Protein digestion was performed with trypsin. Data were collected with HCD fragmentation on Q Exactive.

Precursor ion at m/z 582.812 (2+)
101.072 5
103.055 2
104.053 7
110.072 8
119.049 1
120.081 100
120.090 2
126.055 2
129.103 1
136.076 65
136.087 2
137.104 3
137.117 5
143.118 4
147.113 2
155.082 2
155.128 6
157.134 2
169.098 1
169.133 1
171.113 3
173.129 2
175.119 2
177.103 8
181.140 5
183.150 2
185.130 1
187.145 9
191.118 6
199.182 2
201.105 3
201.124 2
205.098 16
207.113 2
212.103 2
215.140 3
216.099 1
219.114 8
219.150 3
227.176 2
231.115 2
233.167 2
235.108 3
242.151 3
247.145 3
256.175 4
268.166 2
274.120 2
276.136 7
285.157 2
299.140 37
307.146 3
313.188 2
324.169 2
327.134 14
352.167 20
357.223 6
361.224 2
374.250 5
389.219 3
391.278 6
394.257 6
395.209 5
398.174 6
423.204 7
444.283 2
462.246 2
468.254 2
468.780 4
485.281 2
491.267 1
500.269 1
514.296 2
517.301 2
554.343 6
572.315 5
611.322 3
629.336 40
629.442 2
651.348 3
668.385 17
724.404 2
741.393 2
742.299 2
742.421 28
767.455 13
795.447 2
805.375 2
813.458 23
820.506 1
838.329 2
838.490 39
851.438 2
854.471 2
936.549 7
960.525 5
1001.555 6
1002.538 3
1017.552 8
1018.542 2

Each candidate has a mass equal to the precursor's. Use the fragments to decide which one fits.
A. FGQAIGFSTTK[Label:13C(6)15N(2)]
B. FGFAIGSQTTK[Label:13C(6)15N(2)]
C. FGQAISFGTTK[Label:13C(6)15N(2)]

Answer: B
Matched b and y fragment ions: 6 for A, 13 for B and 6 for C.

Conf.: almost certain
Peak identities: 155.128: y1 +K[Label:13C(6)15N(2)] | 256.175: y2 +T | 357.223: y3 +T | 485.281: y4 +Q | 572.315: y5 +S | 629.336: y6 +G | 742.421: y7 +I | 813.458: y8 +A | 960.525: y9 +F | 1017.552: y10 +G | 205.098: b2 +FG | 352.167: b3 +F | 423.204: b4 +A | 137.117: y1-H2O | 468.254: y4-NH3 | 611.322: y6-H2O | 724.404: y7-H2O | 795.447: y8-H2O | 500.269: y10-H2O^2 | 177.103: a2 | 324.169: a3 | 395.209: a4 | 143.118: int IG-CO | 157.134: int AI-CO | 171.113: int IG | 185.130: int AI | 191.118: int FA-CO | 216.099: int SQ | 219.114: int FA | 242.151: int AIG | 276.136: int GFA | 389.219: int GFAI | 101.072: immonium Q | 120.081: immonium F